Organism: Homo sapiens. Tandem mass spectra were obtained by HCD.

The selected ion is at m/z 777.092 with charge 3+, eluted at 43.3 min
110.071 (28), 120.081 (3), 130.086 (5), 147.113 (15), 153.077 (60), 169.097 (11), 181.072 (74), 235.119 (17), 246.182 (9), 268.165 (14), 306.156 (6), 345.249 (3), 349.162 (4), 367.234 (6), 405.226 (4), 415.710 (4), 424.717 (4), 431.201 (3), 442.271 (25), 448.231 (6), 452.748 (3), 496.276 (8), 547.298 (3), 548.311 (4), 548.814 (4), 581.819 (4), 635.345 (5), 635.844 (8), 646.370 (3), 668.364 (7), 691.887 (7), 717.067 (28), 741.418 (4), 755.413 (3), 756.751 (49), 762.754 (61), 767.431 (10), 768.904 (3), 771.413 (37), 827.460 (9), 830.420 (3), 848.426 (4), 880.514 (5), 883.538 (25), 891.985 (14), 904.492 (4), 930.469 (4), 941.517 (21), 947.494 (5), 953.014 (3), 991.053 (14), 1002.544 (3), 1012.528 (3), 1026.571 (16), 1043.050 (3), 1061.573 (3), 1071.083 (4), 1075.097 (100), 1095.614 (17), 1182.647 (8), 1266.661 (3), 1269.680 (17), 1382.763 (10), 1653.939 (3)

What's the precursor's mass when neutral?
Mass (neutral) 2328.254 Da, computed as (m/z − 1.00728) × 3.

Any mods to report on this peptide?
Yes, the following: carbamylation on the N-terminus.

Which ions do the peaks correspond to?
110.071 imm H, 130.086 y1-NH3, 147.113 y1, 153.077 a1, 169.097 PA internal, 181.072 b1, 246.182 y2, 268.165 PAV internal, 345.249 y3, 349.162 b3, 367.234 PAVV internal, 415.710 b8-H2O 2+, 424.717 b8 2+, 442.271 y8 2+, 448.231 b4, 496.276 PAVVE internal, 547.298 b5, 548.311 y10 2+, 548.814 y10 2+ iso1, 635.345 y12 2+, 691.887 y13 2+, 717.067 y21 3+, 741.418 y14 2+, 771.413 prec-NH3 3+, 827.460 y16 2+, 830.420 b8-H2O, 848.426 b8, 883.538 y8, 891.985 y17 2+, 941.517 y18 2+, 947.494 b9, 991.053 y19 2+, 1026.571 y20 2+, 1075.097 y21 2+, 1095.614 y10, 1182.647 y11, 1269.680 y12, 1382.763 y13

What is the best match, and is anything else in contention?
(carb)-HPAVVETAVISSPDPVRGEVVK, almost certain, 99%